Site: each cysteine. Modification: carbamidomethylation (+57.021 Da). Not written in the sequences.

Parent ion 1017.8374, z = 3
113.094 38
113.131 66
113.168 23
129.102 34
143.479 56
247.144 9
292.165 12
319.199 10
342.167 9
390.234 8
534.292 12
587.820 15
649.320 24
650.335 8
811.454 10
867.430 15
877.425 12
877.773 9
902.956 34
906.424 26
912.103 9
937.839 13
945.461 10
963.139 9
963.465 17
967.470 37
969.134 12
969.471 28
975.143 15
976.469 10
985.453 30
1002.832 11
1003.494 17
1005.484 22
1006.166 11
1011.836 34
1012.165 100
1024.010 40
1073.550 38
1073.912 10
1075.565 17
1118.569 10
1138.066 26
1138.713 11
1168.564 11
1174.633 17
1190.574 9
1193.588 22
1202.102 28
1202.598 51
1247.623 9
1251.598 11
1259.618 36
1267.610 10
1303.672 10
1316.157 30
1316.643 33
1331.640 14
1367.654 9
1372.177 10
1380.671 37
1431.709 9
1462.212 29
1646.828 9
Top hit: KYELDQEVIEASNTQEVTYRHQATAK (firm)
Formula: C131H207N37O47
Precursor mass error: -1.4 ppm
Intensity explained: 64%
Backbone bonds with an ion: 19 of 25
Measured neutral mass: 3050.490 Da
Fragment matches: 1012.17 prec-NH3³⁺, 1202.60 y(21)²⁺ 13C, 1024.01 y(18)²⁺, 1073.55 y(19)²⁺, 1380.67 y(24)²⁺, 967.47 y(17)²⁺, 1259.62 y(22)²⁺, 129.10 y(1)-H2O, 1011.84 prec-H2O³⁺, 902.96 y(16)²⁺, 1316.16 y(23)²⁺, 1462.21 y(25)²⁺, 1202.10 y(21)²⁺, 906.42 b(7), 1138.07 y(20)²⁺, 649.32 b(5), 1005.48 b(8), 1193.59 y(21)-NH3²⁺, 1174.63 y(10), 1075.57 y(9), 975.14 y(25)³⁺, 587.82 y(10)²⁺, 867.43 y(15)²⁺, 1331.64 b(22)²⁺, 534.29 b(4), 292.17 b(2), 1267.61 b(21)²⁺, 1372.18 y(24)-NH3²⁺, 811.45 y(7), 1118.57 b(9), 319.20 y(3), 1303.67 y(11), 877.77 y(23)³⁺, 1247.62 b(10), 1190.57 b(20)-NH3²⁺, 1646.83 y(14), 390.23 y(4)

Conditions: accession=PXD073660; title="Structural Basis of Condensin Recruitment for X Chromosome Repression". Species of origin: Caenorhabditis elegans. Conditions of this sample: treatment: BS3 cross-linking; dose: 0.5 mM BS3; extract: in-gel trypsin digest of cross-linked bands. Proteins were subjected to digestion with trypsin. These spectra were measured on Orbitrap Ascend.